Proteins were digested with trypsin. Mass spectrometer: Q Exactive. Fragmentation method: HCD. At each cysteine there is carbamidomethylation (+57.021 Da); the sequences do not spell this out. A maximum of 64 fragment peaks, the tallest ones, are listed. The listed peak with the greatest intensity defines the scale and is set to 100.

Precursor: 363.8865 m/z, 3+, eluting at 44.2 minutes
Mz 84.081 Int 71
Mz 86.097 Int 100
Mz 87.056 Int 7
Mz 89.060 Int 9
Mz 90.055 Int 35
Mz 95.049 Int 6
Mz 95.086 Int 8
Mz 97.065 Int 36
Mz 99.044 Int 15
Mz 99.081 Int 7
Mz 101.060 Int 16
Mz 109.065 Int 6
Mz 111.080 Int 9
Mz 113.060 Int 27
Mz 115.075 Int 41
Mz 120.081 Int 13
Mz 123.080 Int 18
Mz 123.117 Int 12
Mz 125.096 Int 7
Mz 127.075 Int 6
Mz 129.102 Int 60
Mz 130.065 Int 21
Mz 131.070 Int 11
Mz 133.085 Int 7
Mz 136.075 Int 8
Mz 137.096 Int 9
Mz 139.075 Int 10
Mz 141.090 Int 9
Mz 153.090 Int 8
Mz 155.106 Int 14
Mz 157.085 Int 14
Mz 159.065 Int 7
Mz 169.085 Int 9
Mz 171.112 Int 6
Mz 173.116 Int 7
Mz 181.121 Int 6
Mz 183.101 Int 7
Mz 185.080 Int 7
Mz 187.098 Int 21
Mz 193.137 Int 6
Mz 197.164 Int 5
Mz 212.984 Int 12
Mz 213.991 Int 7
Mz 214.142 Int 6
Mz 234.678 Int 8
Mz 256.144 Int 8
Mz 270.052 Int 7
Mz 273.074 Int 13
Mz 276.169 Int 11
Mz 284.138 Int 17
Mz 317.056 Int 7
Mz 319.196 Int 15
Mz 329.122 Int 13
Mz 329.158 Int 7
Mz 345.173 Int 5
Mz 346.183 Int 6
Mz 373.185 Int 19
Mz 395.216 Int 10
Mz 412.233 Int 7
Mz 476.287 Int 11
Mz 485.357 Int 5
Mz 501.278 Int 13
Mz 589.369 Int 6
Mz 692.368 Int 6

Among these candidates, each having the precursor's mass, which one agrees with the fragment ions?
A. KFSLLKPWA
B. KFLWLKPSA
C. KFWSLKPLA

The answer is A. The counts of b and y ions that match are 6 for A, 2 for B and 2 for C.

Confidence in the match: firm, 99%
Explained peaks:
86.10 Imm-L/I
84.08 Imm-K-NH3
90.06 y1+
373.19 y3+
120.08 Imm-F
501.28 y4+
276.17 b2+
476.29 b4+
412.23 internal KPW
589.37 b5+